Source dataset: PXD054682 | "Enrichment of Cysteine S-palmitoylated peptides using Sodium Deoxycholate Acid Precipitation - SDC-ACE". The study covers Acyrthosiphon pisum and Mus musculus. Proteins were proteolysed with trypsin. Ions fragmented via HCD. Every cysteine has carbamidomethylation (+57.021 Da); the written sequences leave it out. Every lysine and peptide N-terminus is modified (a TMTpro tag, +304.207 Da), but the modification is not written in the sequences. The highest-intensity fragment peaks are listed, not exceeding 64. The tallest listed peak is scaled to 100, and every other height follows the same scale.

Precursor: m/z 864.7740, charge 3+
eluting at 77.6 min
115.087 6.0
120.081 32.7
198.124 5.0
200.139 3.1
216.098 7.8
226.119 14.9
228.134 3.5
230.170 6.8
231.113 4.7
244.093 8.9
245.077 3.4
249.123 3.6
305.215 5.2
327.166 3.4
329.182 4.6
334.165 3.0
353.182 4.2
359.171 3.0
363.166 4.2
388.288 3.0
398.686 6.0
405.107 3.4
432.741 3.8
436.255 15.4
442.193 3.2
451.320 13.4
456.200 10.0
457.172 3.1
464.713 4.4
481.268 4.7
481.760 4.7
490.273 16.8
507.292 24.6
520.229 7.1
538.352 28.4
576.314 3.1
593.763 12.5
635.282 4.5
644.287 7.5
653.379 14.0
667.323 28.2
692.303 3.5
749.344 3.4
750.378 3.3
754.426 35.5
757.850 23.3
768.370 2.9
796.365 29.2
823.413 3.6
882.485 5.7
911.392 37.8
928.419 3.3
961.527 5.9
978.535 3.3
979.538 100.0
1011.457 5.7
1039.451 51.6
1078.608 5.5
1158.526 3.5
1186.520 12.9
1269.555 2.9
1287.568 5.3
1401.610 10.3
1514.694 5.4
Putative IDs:
1) MACEDQFTNLVPQTDSK (prob. 0.99)
Elemental formula: C98[13C]14H180N24[15N]4O37S2 | Calculated monoisotopic mass: 2591.2857 Da | Error: +5.6 ppm | Cleavages seen: 16 of 16 | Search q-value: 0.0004 | Protein's organism: Mus musculus | Neutral mass: 2591.300 Da | Order taken from the database: none
Matched peaks:
115.087 6.0 [?]
120.081 32.7 [F immonium]
198.124 5.0 [int PQ-CO]
200.139 3.1 [int NL-CO]
216.098 7.8 [int TN]
226.119 14.9 [int PQ]
228.134 3.5 [int NL]
230.170 6.8 [?]
231.113 4.7 [int FT-H2O]
244.093 8.9 [int DQ]
245.077 3.4 [int ED]
249.123 3.6 [int FT]
305.215 5.2 [intact tag]
327.166 3.4 [int PQT]
329.182 4.6 [int TNL]
334.165 3.0 [?]
353.182 4.2 [?]
359.171 3.0 [?]
363.166 4.2 [int FTN]
388.288 3.0 [?]
398.686 6.0 [?]
405.107 3.4 [int CED]
432.741 3.8 [y(5)-H2O(2+)]
436.255 15.4 [b(1)]
442.193 3.2 [int PQTD]
451.320 13.4 [y(1)]
456.200 10.0 [?]
457.172 3.1 [?]
464.713 4.4 [?]
481.268 4.7 [y(6)-H2O(2+)]
481.760 4.7 [y(6)-NH3(2+)]
490.273 16.8 [y(6)(2+)]
507.292 24.6 [b(2)]
520.229 7.1 [?]
538.352 28.4 [y(2)]
576.314 3.1 [?]
593.763 12.5 [?]
635.282 4.5 [?]
644.287 7.5 [?]
653.379 14.0 [y(3)]
667.323 28.2 [b(3)]
692.303 3.5 [?]
749.344 3.4 [?]
750.378 3.3 [?]
754.426 35.5 [y(4)]
757.850 23.3 [?]
768.370 2.9 [a(4)]
796.365 29.2 [b(4)]
823.413 3.6 [?]
882.485 5.7 [y(5)]
911.392 37.8 [b(5)]
928.419 3.3 [?]
961.527 5.9 [y(6)-H2O]
978.535 3.3 [?]
979.538 100.0 [y(6)]
1011.457 5.7 [a(6)]
1039.451 51.6 [b(6)]
1078.608 5.5 [y(7)]
1158.526 3.5 [a(7)]
1186.520 12.9 [b(7)]
1269.555 2.9 [b(8)-H2O]
1287.568 5.3 [b(8)]
1401.610 10.3 [b(9)]
1514.694 5.4 [b(10)]